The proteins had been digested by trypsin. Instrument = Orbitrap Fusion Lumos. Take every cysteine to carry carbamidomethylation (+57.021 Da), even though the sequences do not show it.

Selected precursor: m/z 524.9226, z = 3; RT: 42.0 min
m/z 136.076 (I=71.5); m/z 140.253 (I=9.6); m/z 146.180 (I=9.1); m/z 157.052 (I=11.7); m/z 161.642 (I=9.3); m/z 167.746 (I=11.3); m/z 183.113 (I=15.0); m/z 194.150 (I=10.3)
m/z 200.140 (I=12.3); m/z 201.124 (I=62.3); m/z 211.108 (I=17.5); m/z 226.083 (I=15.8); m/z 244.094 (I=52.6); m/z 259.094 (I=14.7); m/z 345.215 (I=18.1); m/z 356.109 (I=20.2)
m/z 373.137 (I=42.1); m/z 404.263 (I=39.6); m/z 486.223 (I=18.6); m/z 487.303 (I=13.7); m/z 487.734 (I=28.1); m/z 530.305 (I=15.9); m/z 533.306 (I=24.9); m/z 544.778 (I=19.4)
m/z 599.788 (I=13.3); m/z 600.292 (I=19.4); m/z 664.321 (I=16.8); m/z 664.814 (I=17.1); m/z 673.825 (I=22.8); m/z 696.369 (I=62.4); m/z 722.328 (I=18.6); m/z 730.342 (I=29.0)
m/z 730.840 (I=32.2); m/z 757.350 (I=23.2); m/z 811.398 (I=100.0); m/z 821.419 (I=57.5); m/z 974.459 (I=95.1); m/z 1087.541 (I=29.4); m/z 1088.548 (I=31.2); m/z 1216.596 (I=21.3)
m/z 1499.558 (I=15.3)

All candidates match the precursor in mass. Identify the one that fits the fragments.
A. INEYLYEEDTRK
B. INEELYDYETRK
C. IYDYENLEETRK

B

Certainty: 0.99
Peak labels:
136.076,imm(Y)
200.140,a2
211.108,b2-NH3
226.083,NE-H2O internal
244.094,NE internal
259.094,EE internal
373.137,NEE internal
404.263,y3
486.223,b4
487.734,y7++
533.306,y4
599.788,y9-H2O++
600.292,y9-H2O++ isotope
664.321,y10-H2O++
664.814,y10-NH3++
696.369,y5
730.342,y11++
730.840,y11++ isotope
811.398,y6
974.459,y7
1087.541,y8
1088.548,y8 isotope
1216.596,y9